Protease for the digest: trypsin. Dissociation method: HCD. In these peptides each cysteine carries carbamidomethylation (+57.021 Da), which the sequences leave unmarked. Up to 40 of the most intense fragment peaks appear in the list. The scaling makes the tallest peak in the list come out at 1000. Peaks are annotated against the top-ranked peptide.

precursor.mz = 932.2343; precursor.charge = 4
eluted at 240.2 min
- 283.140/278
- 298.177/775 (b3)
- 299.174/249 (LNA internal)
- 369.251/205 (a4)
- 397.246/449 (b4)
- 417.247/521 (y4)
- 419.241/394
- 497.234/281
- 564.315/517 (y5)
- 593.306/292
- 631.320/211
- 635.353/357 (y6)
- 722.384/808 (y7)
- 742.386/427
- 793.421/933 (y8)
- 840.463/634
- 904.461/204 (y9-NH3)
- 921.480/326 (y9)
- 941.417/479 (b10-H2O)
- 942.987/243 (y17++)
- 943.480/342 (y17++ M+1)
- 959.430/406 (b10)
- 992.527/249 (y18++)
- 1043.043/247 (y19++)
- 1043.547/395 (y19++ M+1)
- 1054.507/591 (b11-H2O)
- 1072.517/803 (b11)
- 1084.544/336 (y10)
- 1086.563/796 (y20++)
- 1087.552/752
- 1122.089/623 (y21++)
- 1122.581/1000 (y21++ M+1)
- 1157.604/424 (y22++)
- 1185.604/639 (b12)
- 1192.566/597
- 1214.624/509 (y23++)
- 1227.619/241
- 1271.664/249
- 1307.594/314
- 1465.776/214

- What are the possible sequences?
    SPLVSGDESSLLLNAASTVARPVFTEYQASAFGNVK [high]

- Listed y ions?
  y4, y5, y6, y7, y8, y9, y10, y17, y18, y19, y20, y21, y22 and y23.

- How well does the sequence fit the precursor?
  The m/z calculates to 932.2310, so the error is +3.6 ppm.